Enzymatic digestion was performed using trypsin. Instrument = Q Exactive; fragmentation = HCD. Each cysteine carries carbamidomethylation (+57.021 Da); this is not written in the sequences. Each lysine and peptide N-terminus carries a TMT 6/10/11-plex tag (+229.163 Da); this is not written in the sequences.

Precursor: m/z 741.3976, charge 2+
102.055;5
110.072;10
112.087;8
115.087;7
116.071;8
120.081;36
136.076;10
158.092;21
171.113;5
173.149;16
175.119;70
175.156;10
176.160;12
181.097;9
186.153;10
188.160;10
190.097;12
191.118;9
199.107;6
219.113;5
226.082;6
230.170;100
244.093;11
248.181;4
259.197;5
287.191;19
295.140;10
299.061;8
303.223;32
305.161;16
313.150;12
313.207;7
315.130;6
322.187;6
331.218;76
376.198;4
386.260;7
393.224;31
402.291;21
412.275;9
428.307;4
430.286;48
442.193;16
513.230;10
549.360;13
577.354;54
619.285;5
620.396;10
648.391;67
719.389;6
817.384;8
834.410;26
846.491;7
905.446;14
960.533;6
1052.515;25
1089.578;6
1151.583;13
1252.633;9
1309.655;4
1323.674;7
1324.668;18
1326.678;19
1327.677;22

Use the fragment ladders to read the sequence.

Given a precursor m/z of 741.3976 and a charge of 2+, the neutral mass equals 1480.781 Da.

y ladder, read from the C-terminal end, beginning with water plus a proton (19.018):
y1 175.119: +156.101 = R
y2 322.187: +147.068 = F
y3 393.224: +71.037 = A
y? 834.410: +441.186 = an open gap
y? 905.446: +71.036 = A
y? 1052.515: +147.069 = F
y? 1151.583: +99.068 = V
The gap from the last y ion to the whole peptide (MH+) is 330.20, which corresponds to T with the terminal +229.16

b ladder as read from the N-terminus, with a proton (1.007) as the base:
b1 331.218: +330.211 = T with the terminal +229.16
b2 430.286: +99.068 = V
b3 577.354: +147.068 = F
b4 648.391: +71.037 = A
b6 846.491: +198.100 = a gap, perhaps P + T
b7 960.533: +114.042 = N
b8 1089.578: +129.045 = E
What is left from the last b ion to MH+ less water: 374.20 = an open gap

Partial sequence: TVFA[gap 198.100]NEAFR.

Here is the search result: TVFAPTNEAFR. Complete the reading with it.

The gap of 198.100 is PT, calculated 198.100.
Whole peptide: calculated 1480.788 Da, measured 1480.781.

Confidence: 99%
Annotated peaks:
175.119	y1
322.187	y2
393.224	y3
834.410	y7
905.446	y8
1052.515	y9
1151.583	y10
331.218	b1
430.286	b2
577.354	b3
648.391	b4
846.491	b6
960.533	b7
1089.578	b8
158.092	y1-NH3
305.161	y2-NH3
376.198	y3-NH3
619.285	y5-NH3
817.384	y7-NH3
412.275	b2-H2O
303.223	a1
402.291	a2
549.360	a3
620.396	a4
171.113	internal PT-CO
181.097	internal PT-H2O
191.118	internal FA-CO
199.107	internal PT
219.113	internal FA
226.082	internal NE-H2O
244.093	internal NE
295.140	internal PTN-H2O
313.150	internal PTN
315.130	internal NEA
442.193	internal PTNE
513.230	internal PTNEA
102.055	imm. E
112.087	imm. R-NH3
120.081	imm. F
230.170	cleaved tag